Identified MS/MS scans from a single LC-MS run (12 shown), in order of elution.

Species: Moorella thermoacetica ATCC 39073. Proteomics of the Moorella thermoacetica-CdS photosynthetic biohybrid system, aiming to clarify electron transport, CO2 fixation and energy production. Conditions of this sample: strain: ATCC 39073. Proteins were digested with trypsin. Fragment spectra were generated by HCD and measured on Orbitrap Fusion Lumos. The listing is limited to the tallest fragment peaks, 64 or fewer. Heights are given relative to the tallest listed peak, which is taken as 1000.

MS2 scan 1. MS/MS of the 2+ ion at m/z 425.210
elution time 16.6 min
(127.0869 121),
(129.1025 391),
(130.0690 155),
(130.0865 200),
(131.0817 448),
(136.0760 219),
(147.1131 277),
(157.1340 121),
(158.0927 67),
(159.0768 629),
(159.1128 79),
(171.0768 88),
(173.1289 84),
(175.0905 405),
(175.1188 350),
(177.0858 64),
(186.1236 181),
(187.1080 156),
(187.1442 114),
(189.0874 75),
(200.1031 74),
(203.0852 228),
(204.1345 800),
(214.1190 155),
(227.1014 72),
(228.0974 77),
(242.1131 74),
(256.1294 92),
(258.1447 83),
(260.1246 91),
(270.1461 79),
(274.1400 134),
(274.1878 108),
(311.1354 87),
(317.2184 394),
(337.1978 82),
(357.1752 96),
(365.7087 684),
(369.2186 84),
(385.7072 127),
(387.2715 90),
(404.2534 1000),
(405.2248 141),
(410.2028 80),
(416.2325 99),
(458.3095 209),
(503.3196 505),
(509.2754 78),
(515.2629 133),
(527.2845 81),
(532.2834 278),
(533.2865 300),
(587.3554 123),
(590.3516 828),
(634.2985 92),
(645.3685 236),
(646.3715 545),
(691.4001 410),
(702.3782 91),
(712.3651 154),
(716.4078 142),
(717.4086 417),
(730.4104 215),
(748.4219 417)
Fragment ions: 175.1188 = y1 +R, 274.1878 = y2 +V, 387.2715 = y3 +I, 458.3095 = y4 +A, 587.3554 = y5 +E, 702.3782 = y6 +D, 158.0927 = y1-NH3
First choice: M(ox)DEAIVR - highly likely
Modified residues: oxidation on M1
Intensity explained: 7%
Bonds covered: 6 of 6
Order not fixed by the main ion series: none
Looks chimeric with: TGTSVSLGK/2 at m/z 425.24, with 147.1131 = y1, 159.0768 = b2, 204.1345 = y2, 260.1246 = b3, 317.2184 = y3, 404.2534 = y4, 503.3196 = y5, 590.3516 = y6, 691.4001 = y7, 748.4219 = y8

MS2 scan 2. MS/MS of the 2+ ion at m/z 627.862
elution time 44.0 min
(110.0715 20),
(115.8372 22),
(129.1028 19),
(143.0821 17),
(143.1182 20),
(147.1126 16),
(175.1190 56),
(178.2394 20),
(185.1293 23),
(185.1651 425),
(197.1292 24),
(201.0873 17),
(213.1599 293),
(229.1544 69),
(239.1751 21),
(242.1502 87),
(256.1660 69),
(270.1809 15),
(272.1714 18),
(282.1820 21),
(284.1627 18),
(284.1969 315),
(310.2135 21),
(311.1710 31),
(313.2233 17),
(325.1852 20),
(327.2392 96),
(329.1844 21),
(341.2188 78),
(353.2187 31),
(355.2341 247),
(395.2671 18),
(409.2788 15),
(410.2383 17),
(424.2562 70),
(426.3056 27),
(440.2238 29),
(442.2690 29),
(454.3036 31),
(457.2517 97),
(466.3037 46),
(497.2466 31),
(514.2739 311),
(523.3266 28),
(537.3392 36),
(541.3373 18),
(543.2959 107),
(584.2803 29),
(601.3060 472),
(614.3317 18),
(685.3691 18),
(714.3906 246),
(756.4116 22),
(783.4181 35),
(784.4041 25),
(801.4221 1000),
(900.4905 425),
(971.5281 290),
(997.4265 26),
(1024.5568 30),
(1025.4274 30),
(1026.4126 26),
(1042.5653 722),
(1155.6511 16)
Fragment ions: 175.1190 = y1 +R, 457.2517 = y4 +PAN, 514.2739 = y5 +G, 601.3060 = y6 +S, 714.3906 = y7 +L, 801.4221 = y8 +S, 900.4905 = y9 +V, 971.5281 = y10 +A, 1042.5653 = y11 +A, 1155.6511 = y12 +I, 213.1599 = b2 +VI, 284.1969 = b3 +A, 355.2341 = b4 +A, 454.3036 = b5 +V, 541.3373 = b6 +S, 440.2238 = y4-NH3, 497.2466 = y5-NH3, 584.2803 = y6-NH3, 783.4181 = y8-H2O, 1024.5568 = y11-H2O, 523.3266 = b6-H2O, 185.1651 = a2, 327.2392 = a4, 426.3056 = a5, 143.0821 = internal-AA, 185.1293 = internal-IA, 242.1502 = internal-AAV, 256.1660 = internal-IAA, 329.1844 = internal-AAVS
First choice: VIAAVSLSGPANR - almost certain
Modified residues: none
Intensity explained: 84%
Bonds covered: 10 of 12
Order not fixed by the main ion series: P10-N12

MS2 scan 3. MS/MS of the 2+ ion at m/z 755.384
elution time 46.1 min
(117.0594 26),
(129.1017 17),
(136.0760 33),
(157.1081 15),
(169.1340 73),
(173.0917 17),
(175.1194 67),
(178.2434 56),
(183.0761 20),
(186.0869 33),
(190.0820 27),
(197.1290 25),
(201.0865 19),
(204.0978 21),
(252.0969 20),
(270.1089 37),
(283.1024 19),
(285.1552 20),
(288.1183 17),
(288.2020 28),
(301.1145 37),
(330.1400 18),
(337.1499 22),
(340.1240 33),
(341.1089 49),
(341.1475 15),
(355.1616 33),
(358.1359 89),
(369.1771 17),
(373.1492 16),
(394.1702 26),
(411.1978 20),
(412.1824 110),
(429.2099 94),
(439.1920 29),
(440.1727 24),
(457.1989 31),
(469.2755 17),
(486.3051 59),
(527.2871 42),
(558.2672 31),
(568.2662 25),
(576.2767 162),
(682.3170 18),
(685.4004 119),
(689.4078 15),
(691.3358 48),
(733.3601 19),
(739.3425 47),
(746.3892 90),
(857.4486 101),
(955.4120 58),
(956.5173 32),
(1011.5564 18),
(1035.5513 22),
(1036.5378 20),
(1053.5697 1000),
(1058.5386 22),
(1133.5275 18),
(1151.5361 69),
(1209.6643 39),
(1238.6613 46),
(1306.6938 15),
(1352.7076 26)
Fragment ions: 175.1194 = y1 +R, 288.2020 = y2 +I, 486.3051 = y4 +PT, 685.4004 = y6 +AQ, 857.4486 = y8 +GD, 956.5173 = y9 +V, 1053.5697 = y10 +P, 527.2871 = y10^2+, 1209.6643 = y12 +GV, 301.1145 = b3 +DGQ, 358.1359 = b4 +G, 157.1081 = y1-H2O, 469.2755 = y4-NH3, 1035.5513 = y10-H2O, 1036.5378 = y10-NH3, 283.1024 = b3-H2O, 340.1240 = b4-H2O, 341.1089 = b4-NH3, 439.1920 = b5-H2O, 330.1400 = a4, 746.3892 = precursor-H2O^2+, 169.1340 = internal-VP-CO, 186.0869 = internal-GQ, 197.1290 = internal-VP, 285.1552 = internal-QGV, 369.1771 = internal-PVGD, 412.1824 = internal-DAQP
First choice: DGQGVPVGDAQPTIR - almost certain
Modified residues: none
Intensity explained: 64%
Bonds covered: 9 of 14
Order not fixed by the main ion series: D1-Q3, G8-D9, A10-Q11, P12-T13

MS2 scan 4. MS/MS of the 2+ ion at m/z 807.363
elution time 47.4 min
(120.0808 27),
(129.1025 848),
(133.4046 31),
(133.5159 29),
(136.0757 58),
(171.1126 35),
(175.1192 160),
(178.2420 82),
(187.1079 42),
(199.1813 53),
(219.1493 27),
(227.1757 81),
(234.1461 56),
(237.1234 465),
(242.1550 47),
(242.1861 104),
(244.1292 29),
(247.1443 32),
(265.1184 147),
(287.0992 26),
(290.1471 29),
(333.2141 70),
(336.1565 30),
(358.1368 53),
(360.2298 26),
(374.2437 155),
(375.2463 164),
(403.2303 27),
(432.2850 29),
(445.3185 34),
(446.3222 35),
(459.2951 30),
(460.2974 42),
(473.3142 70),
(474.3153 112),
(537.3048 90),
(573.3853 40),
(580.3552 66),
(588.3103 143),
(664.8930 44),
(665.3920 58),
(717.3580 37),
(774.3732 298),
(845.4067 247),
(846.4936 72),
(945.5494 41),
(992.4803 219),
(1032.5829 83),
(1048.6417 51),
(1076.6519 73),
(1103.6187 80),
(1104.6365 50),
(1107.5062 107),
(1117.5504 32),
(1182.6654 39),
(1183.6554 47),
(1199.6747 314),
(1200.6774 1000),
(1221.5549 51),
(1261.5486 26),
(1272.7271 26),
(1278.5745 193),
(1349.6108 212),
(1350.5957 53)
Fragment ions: 175.1192 = y1 +R, 290.1471 = y2 +D, 403.2303 = y3 +L, 588.3103 = y5 +GQ, 717.3580 = y6 +E, 774.3732 = y7 +G, 845.4067 = y8 +A, 992.4803 = y9 +F, 1107.5062 = y10 +D, 1221.5549 = y11 +N, 1278.5745 = y12 +G, 1349.6108 = y13 +A, 265.1184 = b2 +TY, 336.1565 = b3 +A, 1261.5486 = y12-NH3, 237.1234 = a2, 287.0992 = internal-GND, 358.1368 = internal-AGND, 120.0808 = F immonium, 136.0757 = Y immonium
First choice: TYAGNDFAGEGQLDR - almost certain
Modified residues: none
Intensity explained: 36%
Bonds covered: 12 of 14
Order not fixed by the main ion series: T1-Y2, G11-Q12

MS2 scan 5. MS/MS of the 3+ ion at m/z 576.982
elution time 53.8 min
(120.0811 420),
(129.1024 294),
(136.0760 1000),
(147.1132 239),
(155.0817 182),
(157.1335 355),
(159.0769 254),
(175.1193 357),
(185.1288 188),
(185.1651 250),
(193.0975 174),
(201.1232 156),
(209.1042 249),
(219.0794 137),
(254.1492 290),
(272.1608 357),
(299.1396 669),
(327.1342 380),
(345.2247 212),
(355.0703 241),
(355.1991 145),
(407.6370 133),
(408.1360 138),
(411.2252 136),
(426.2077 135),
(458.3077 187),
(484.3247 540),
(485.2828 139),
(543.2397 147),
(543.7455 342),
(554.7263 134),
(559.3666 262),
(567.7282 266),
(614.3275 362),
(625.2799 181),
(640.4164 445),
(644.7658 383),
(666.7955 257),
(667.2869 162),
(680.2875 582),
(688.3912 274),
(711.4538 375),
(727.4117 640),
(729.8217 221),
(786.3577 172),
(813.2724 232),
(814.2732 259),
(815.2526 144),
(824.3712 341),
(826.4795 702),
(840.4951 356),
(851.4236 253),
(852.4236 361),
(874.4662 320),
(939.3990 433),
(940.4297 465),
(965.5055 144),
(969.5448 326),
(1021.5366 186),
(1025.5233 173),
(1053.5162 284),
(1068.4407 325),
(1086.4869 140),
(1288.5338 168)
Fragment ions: 175.1193 = y1 +R, 345.2247 = y3 +AV, 458.3077 = y4 +L, 559.3666 = y5 +T, 688.3912 = y6 +E, 874.4662 = y8 +GE, 1021.5366 = y9 +F, 120.0811 = F immonium
First choice: SKEHLLFGEETLAVR - highly likely
Modified residues: none
Intensity explained: 12%
Bonds covered: 7 of 14
Order not fixed by the main ion series: S1-L6, G8-E9, A13-V14

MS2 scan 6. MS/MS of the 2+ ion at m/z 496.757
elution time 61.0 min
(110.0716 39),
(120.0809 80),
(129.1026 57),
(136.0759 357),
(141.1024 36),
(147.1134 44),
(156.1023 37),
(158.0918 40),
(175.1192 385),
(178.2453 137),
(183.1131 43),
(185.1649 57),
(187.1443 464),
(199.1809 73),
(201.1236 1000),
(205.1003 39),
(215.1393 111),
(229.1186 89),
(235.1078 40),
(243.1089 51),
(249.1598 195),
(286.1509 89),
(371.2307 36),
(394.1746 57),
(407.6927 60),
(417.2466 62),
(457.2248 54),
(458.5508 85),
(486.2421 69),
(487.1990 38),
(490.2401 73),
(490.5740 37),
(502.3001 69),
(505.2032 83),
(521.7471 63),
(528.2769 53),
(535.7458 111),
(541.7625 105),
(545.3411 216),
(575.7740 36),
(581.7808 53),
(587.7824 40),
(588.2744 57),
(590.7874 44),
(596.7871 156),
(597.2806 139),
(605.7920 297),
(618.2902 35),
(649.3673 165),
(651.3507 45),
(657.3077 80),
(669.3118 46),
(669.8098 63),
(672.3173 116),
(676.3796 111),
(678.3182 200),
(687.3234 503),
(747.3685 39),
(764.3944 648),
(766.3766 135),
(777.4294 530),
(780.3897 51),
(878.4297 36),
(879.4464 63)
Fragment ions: 147.1134 = y1 +K, 502.3001 = y4 +NQL, 649.3673 = y5 +F, 764.3944 = y6 +D, 229.1186 = b2 +DI, 129.1026 = y1-H2O, 371.2307 = y3-NH3, 747.3685 = y6-NH3, 201.1236 = a2, 505.2032 = internal-DFNQ, 120.0809 = F immonium
First choice: DIDFNQLK - almost certain
Modified residues: none
Intensity explained: 27%
Bonds covered: 4 of 7
Order not fixed by the main ion series: D1-I2, N5-L7

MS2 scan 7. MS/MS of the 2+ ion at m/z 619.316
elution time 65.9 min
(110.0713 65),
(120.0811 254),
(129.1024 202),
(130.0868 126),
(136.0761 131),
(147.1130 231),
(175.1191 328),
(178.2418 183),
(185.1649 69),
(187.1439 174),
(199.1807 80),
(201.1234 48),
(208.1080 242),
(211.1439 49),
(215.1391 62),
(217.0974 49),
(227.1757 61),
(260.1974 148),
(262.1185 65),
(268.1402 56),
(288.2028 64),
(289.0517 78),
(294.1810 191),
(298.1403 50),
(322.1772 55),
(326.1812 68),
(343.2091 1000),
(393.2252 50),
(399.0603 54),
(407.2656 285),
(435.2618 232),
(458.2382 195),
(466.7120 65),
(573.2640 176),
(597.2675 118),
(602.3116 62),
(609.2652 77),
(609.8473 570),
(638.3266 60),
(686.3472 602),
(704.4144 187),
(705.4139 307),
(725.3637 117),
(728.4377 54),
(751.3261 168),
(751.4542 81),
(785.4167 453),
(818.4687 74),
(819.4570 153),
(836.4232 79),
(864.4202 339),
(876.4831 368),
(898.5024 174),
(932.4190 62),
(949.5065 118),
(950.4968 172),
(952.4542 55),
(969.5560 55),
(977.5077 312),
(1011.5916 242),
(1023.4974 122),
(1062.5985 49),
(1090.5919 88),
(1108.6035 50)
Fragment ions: 147.1130 = y1 +K, 294.1810 = y2 +F, 952.4542 = y8, 1023.4974 = y9 +A, 215.1391 = b2 +TL, 129.1024 = y1-H2O, 130.0868 = y1-NH3, 187.1439 = a2, 120.0811 = F immonium
First choice: TLAAQLC(cam)GEFK - highly likely
Modified residues: carbamidomethylation on C7
Intensity explained: 13%
Bonds covered: 4 of 10
Order not fixed by the main ion series: T1-L2, A4-E9
Looks chimeric with: QPLLVLDDPAR/2 at m/z 618.85, with 175.1191 = y1, 343.2091 = y3, 458.2382 = y4, 573.2640 = y5, 686.3472 = y6, 785.4167 = y7, 898.5024 = y8

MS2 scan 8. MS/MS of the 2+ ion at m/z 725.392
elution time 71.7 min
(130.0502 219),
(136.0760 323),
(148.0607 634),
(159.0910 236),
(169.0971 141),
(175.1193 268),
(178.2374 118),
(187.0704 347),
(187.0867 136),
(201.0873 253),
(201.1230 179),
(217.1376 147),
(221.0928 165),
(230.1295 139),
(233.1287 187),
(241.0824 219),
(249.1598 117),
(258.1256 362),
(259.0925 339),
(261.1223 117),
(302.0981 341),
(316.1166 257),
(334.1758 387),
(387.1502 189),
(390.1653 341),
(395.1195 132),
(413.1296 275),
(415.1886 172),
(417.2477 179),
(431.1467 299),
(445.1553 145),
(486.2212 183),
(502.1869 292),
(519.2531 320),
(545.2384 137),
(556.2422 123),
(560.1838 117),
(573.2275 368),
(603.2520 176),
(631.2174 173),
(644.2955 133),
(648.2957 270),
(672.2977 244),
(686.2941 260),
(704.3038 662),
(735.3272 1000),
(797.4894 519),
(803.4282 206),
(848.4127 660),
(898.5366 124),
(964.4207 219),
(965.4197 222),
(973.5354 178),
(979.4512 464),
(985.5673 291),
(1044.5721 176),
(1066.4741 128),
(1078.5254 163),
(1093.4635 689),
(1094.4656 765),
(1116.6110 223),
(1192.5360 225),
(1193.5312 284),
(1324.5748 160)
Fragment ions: 417.2477 = y4, 797.4894 = y8, 898.5366 = y9 +T, 985.5673 = y10 +S, 1116.6110 = y11 +M, 221.0928 = b2 +YG, 334.1758 = b3 +I, 136.0760 = Y immonium
First choice: YGIMSTPALVVNGK - highly likely
Modified residues: none
Intensity explained: 13%
Bonds covered: 6 of 13
Order not fixed by the main ion series: Y1-G2, P7-V10, V11-K14
Looks chimeric with: REEGMTPYEVMLSESQER/3 at m/z 724.33, with 175.1193 = y1, 519.2531 = y4, 648.2957 = y5, 704.3038 = b6, 735.3272 = y6, 848.4127 = y7, 964.4207 = b8, 979.4512 = y8, 1078.5254 = y9, 1093.4635 = b9, 1192.5360 = b10

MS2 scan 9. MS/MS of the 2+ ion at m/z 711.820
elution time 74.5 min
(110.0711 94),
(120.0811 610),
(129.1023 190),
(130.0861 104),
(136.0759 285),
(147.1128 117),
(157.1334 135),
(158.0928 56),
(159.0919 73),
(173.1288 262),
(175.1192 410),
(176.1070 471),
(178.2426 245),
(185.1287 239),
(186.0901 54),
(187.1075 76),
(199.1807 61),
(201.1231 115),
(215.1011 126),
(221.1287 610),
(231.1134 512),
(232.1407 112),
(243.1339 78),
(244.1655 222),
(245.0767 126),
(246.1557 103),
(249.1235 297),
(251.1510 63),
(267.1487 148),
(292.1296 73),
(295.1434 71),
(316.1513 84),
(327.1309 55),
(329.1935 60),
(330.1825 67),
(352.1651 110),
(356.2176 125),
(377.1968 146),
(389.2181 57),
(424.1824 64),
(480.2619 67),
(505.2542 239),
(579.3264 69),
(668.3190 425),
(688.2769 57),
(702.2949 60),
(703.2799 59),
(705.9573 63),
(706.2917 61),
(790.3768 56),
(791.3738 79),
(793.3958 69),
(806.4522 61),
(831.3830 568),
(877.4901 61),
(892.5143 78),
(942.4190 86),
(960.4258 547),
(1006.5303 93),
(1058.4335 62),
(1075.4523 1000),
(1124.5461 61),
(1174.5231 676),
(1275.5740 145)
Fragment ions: 175.1192 = y1 +R, 246.1557 = y2 +A, 377.1968 = y3 +M, 505.2542 = y4 +Q, 668.3190 = y5 +Y, 831.3830 = y6 +Y, 960.4258 = y7 +E, 1075.4523 = y8 +D, 1174.5231 = y9 +V, 1275.5740 = y10 +T, 249.1235 = b2 +FT, 158.0928 = y1-NH3, 942.4190 = y7-H2O, 1058.4335 = y8-NH3, 231.1134 = b2-H2O, 330.1825 = b3-H2O, 221.1287 = a2, 173.1288 = internal-TV-CO, 187.1075 = internal-VD-CO, 201.1231 = internal-TV, 215.1011 = internal-VD, 245.0767 = internal-DE, 292.1296 = internal-YQ, 316.1513 = internal-TVD, 120.0811 = F immonium, 136.0759 = Y immonium
First choice: FTVDEYYQMAR - almost certain
Modified residues: none
Intensity explained: 66%
Bonds covered: 10 of 10
Order not fixed by the main ion series: none

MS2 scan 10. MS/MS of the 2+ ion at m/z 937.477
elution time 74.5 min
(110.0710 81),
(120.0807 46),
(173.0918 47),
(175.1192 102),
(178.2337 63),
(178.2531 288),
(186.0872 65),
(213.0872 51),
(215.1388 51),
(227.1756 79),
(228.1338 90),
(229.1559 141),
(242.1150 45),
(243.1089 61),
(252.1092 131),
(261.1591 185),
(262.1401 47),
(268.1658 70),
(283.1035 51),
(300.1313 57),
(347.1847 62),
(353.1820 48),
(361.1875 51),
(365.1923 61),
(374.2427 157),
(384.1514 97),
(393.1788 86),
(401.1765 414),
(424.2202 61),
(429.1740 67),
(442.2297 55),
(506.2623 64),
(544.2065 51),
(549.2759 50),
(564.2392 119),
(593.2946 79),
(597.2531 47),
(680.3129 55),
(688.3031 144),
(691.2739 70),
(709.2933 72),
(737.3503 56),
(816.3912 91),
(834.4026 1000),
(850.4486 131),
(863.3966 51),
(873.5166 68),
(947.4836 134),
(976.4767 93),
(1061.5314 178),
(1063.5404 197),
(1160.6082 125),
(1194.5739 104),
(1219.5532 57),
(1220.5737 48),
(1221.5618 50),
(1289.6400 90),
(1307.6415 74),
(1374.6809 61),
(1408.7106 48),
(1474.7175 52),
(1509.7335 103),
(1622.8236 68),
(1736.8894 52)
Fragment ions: 262.1401 = y2 +DK, 393.1788 = y3 +M, 506.2623 = y4 +L, 593.2946 = y5 +S, 737.3503 = y7 +GS, 834.4026 = y8 +P, 947.4836 = y9 +L, 1061.5314 = y10 +N, 1160.6082 = y11 +V, 1289.6400 = y12 +E, 1474.7175 = y14 +GQ, 173.0918 = b2 +AT, 816.3912 = y8-H2O, 268.1658 = b3-H2O, 242.1150 = internal-PGS, 300.1313 = internal-NGQ, 429.1740 = internal-NGQE, 442.2297 = internal-PGSSL
First choice: ATINGQEVNLPGSSLMDK - highly likely
Modified residues: none
Intensity explained: 36%
Bonds covered: 12 of 17
Order not fixed by the main ion series: A1-T2, I3-N4, G5-Q6, G12-S13, D17-K18

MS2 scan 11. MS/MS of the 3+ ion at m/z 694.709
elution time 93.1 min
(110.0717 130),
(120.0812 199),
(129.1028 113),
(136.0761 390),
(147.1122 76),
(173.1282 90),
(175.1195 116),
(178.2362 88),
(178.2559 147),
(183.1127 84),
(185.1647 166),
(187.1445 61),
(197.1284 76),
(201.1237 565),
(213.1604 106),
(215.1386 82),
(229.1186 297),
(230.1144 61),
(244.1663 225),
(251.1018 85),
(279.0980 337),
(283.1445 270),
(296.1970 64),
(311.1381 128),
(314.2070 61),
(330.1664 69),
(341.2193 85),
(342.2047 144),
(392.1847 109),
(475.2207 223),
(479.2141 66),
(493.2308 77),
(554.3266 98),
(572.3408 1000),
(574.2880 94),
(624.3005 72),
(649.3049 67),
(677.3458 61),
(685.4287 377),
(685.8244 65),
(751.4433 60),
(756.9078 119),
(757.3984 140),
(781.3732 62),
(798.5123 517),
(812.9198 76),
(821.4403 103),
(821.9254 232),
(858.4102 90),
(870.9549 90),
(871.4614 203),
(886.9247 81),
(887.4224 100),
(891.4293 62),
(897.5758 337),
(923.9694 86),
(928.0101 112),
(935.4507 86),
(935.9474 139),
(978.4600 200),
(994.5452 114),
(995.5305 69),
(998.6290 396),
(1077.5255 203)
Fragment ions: 147.1122 = y1 +K, 244.1663 = y2 +P, 751.4433 = y6, 994.5452 = y8 +GW, 554.3266 = y9^2+ +L, 756.9078 = y13^2+, 870.9549 = y15^2+ +VE, 229.1186 = b2 +DI, 342.2047 = b3 +I, 129.1028 = y1-H2O, 812.9198 = y14-NH3^2+, 201.1237 = a2, 314.2070 = a3, 110.0717 = H immonium, 120.0812 = F immonium
First choice: DIIVEGFNSLGWHLEKPK - highly likely
Modified residues: none
Intensity explained: 23%
Bonds covered: 8 of 17
Order not fixed by the main ion series: D1-I2, V4-E5, G6-S9, G11-W12, H13-K16
Looks chimeric with: YDITVILPGTIGK/2 at m/z 695.40, with 279.0980 = b2, 392.1847 = b3, 493.2308 = b4, 572.3408 = y6, 685.4287 = y7, 798.5123 = y8, 897.5758 = y9, 998.6290 = y10

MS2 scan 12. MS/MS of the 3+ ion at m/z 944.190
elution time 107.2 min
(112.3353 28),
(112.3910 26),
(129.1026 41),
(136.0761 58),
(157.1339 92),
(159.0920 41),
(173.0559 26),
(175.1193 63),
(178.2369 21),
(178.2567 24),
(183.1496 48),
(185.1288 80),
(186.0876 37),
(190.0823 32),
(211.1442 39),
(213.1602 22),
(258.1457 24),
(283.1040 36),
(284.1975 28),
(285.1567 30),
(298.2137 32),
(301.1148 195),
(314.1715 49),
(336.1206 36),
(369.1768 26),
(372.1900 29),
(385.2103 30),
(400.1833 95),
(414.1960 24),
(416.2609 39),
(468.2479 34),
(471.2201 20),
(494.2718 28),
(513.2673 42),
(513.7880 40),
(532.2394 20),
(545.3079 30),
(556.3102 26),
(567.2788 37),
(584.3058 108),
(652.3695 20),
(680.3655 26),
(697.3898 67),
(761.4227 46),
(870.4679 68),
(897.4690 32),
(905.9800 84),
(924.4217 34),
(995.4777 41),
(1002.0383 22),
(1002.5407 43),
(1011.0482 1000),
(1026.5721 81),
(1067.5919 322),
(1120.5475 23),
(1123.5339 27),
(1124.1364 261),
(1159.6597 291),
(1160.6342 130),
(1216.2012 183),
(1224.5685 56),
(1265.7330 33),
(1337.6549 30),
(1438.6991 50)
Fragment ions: 175.1193 = y1 +R, 416.2609 = y4 +VAA, 545.3079 = y5 +E, 870.4679 = y8 +PVE, 1026.5721 = y9 +R, 513.7880 = y9^2+, 905.9800 = y17^2+, 1011.0482 = y19^2+ +PL, 1067.5919 = y20^2+ +L, 1124.1364 = y21^2+ +L, 1159.6597 = y22^2+ +A, 1216.2012 = y23^2+ +L, 1265.7330 = y24^2+ +V, 173.0559 = b2 +DG, 301.1148 = b3 +Q, 400.1833 = b4 +V, 513.2673 = b5 +L, 584.3058 = b6 +A, 697.3898 = b7 +L, 897.4690 = y17-NH3^2+, 1002.0383 = y19-H2O^2+, 1002.5407 = y19-NH3^2+, 283.1040 = b3-H2O, 567.2788 = b6-NH3, 680.3655 = b7-NH3, 372.1900 = a4, 556.3102 = a6, 157.1339 = internal-LA-CO, 183.1496 = internal-LP-CO, 185.1288 = internal-LA, 186.0876 = internal-GQ, 211.1442 = internal-LP, 213.1602 = internal-VL, 284.1975 = internal-VLA, 285.1567 = internal-GQV, 298.2137 = internal-LAL
First choice: DGQVLALLPLPIAGLMSDRPVEEVAAR - almost certain
Modified residues: none
Intensity explained: 78%
Bonds covered: 13 of 26
Order not fixed by the main ion series: D1-G2, P9-L10, P11-D18, P20-E22, V24-A26